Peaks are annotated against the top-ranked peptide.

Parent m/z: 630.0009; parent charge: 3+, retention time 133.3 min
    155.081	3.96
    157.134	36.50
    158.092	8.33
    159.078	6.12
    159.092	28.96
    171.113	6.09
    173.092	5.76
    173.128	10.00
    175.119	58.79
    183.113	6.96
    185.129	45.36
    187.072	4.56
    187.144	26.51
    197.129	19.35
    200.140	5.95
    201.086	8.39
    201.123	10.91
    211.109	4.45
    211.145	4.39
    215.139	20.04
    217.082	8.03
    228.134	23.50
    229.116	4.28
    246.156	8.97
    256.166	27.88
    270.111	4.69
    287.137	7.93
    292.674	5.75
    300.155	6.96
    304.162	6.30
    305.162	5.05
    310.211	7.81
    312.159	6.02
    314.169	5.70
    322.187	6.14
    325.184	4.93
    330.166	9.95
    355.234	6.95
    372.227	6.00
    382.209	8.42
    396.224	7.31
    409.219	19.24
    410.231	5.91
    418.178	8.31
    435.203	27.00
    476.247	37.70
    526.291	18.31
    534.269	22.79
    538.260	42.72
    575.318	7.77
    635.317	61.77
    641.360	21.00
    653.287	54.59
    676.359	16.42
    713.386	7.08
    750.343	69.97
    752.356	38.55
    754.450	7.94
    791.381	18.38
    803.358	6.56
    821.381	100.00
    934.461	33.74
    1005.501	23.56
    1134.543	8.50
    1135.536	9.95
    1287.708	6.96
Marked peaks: 175.119 -> y1, 304.162 -> y2, 435.203 -> y3, 534.269 -> y4, 635.317 -> y5, 750.343 -> y6, 821.381 -> y7, 934.461 -> y8, 1005.501 -> y9, 1134.543 -> y10, 185.129 -> b2, 256.166 -> b3, 355.234 -> b4, 641.360 -> b8, 754.450 -> b9, 158.092 -> y1-NH3, 287.137 -> y2-NH3, 418.178 -> y3-NH3, 157.134 -> a2, 155.081 -> internal TA-H2O, 171.113 -> internal AV, 173.092 -> internal TA, 173.128 -> internal VT-CO, 183.113 -> internal VT-H2O, 187.072 -> internal AD, 201.086 -> internal EA, 201.123 -> internal VT, 217.082 -> internal DT, 228.134 -> internal GGI, 300.155 -> internal GIE, 314.169 -> internal IEA
ID: IAAVTAGGIEALADTVMER (prob. 99%)
Molecular formula: C80H138N22O28S | Mass error: +2.0 ppm | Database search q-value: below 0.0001 | From protein: 3-oxoadipate enol-lactone hydrolase (catD, Q5LKE7) | Position in protein: 134-152
Likely interfering peptide: ITITDLAGDGNHWAAEVVDESFR (4+), giving 215.139 -> b2, 322.187 -> y2, 409.219 -> y3, 538.260 -> y4, 653.287 -> y5, 752.356 -> y6

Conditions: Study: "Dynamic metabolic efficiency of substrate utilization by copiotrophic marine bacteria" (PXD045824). Species in the dataset: Alteromonas macleodii and Ruegeria pomeroyi DSS-3. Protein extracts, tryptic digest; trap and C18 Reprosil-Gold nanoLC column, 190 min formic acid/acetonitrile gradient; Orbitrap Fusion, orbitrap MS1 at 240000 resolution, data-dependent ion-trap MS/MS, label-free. Experimental condition: strain: DSS-3; material: cells; medium: acetate. Enzyme: trypsin. Instrument | Orbitrap Fusion.